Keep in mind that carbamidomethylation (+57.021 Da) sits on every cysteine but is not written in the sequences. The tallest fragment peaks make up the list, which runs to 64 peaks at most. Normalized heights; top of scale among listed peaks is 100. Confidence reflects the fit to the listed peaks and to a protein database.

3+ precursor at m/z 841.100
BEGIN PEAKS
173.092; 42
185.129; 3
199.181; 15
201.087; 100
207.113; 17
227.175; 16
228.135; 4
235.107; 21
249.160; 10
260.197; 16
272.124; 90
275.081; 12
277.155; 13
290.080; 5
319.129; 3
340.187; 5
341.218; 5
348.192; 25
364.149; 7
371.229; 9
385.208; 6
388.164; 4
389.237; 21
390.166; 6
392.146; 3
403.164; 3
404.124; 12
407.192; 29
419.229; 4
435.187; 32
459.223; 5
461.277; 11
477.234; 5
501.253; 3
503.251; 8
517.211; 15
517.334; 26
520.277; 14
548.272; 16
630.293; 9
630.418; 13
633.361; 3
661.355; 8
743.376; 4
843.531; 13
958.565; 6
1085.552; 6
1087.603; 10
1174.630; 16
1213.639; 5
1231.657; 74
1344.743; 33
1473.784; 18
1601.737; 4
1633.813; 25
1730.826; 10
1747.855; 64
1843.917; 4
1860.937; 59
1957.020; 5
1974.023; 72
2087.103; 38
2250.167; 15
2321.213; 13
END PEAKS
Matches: {"AEAYILINCELGSEDNVIKELK": "99%"}
Mods: only the fixed ones | Calculated mass: 2520.2782 Da | Explained intensity: 94% | Bond coverage: 18 of 21 | Source protein: Putative transcriptional regulator, AsnC family (NVIE_006070, A0A060HHJ3) | Protein positions: 2-23 | Organism: Nitrososphaera viennensis | Order not fixed by the main ion series: A1-E2, N16-V17, L21-K22
Assigned peaks: 260.197 (y2 +LK), 389.237 (y3 +E), 517.334 (y4 +K), 630.418 (y5 +I), 843.531 (y7 +NV), 958.565 (y8 +D), 1087.603 (y9 +E), 1174.630 (y10 +S), 1231.657 (y11 +G), 1344.743 (y12 +L), 1473.784 (y13 +E), 1633.813 (y14 +C), 1747.855 (y15 +N), 1860.937 (y16 +I), 1974.023 (y17 +L), 2087.103 (y18 +I), 2250.167 (y19 +Y), 2321.213 (y20 +A), 201.087 (b2 +AE), 272.124 (b3 +A), 435.187 (b4 +Y), 548.272 (b5 +I), 661.355 (b6 +L), 371.229 (y3-H2O), 1213.639 (y11-H2O), 1730.826 (y15-NH3), 1843.917 (y16-NH3), 173.092 (a2), 407.192 (a4), 520.277 (a5), 633.361 (a6), 199.181 (internal IL-CO), 207.113 (internal AY-CO), 227.175 (internal IL), 228.135 (internal IN), 235.107 (internal AY), 249.160 (internal YI-CO), 275.081 (internal NC), 277.155 (internal YI), 290.080 (internal CE), 341.218 (internal LIN), 348.192 (internal AYI), 364.149 (internal EAY), 388.164 (internal INC), 403.164 (internal CEL), 404.124 (internal NCE), 461.277 (internal AYIL), 477.234 (internal EAYI), 501.253 (internal LINC), 517.211 (internal INCE)

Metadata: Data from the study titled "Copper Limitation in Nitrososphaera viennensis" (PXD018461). Species sampled: Nitrososphaera viennensis EN76. Sample conditions: strain: EN76; material: cells; treatment: copper limitation (TETA chelator); time: 13 days; extract: TRIzol protein extract. Digestion: trypsin. Data acquired on Q Exactive Plus. These are deconvoluted peaks, so an ion of higher charge, the precursor included, can appear at its 1+ m/z.